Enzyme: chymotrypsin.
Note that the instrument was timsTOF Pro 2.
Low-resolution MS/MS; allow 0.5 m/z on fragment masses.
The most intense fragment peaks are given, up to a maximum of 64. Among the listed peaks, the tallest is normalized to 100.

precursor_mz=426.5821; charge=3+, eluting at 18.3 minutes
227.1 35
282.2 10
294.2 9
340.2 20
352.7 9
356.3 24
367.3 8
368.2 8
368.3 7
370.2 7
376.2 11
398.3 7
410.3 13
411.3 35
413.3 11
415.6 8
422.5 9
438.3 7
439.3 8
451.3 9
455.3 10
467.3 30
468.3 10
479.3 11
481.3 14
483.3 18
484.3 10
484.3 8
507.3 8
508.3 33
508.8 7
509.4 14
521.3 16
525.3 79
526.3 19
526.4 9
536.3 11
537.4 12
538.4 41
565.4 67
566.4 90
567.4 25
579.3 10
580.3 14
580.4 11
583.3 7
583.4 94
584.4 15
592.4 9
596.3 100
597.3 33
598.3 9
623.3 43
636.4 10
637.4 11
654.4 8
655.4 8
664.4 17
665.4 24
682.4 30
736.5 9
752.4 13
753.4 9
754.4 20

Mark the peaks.
227.1 -> y2; 340.2 -> y3; 411.3 -> y4; 525.3 -> y5; 596.3 -> y6; 752.4 -> y8; 356.3 -> b3; 455.3 -> b4; 583.4 -> b6; 682.4 -> b7; 507.3 -> y5-H2O; 438.3 -> b4-NH3; 664.4 -> b7-H2O; 508.3 -> y5-NH3 or b5-H2O; 584.4 -> b6+i; 597.3 -> y6+i

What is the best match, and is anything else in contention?
QKVVAGVANALAH
Confidence: high
Other possibilities: nothing close

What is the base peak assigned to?
What appears at m/z 596.3 is y6, namely the last 6 residues (ANALAH), charge 1+.

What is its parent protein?
Hemoglobin subunit delta (HBD, P02042), residues 132 to 144; number of other genes with the same peptide: 2.